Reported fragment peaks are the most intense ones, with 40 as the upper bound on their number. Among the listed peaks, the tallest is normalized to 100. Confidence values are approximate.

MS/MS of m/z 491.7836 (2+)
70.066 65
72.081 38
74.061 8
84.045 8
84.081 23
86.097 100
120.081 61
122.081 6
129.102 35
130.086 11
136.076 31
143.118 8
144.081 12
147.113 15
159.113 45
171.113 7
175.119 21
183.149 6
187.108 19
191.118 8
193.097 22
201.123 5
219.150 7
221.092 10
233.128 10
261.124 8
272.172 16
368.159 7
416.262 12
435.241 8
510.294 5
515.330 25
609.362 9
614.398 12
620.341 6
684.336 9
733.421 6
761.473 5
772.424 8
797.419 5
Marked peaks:
ion	m/z
y1 +K	147.113
y4 +YSL	510.294
y5 +V	609.362
y6 +Y	772.424
y7++ +P	435.241
y1-H2O	129.102
y1-NH3	130.086
a2	183.149
internal-SL	201.123
internal-PY-CO	233.128
internal-PY	261.124
imm(P)	70.066
imm(V)	72.081
imm(K-NH3)	84.081
imm(L/I)	86.097
imm(Y)	136.076
Matches:
  IPYVYSLK (99%)
Modified residues: none | Theoretical neutral mass: 981.5535 Da | Precursor error: -0.9 ppm | Source protein: Band 7 domain-containing protein (PANT1444_LOCUS3344, A0A7S0E4V6) | Position in protein: 61-68 | Neutral mass: 981.553 Da

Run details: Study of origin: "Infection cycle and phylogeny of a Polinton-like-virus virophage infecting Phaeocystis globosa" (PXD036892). The study isolates and characterises a virophage (PgVV-14T) that co-infects the alga Phaeocystis globosa together with the giant virus PgV-14T. Proteomics was done on purified viral particles, a virophage-only lysate, and infected versus control cells at early, middle and late infection (4, 6 and 8 h). Sample details: method: Q Exactive HF. The digest was prepared with trypsin. Fragmentation technique: HCD.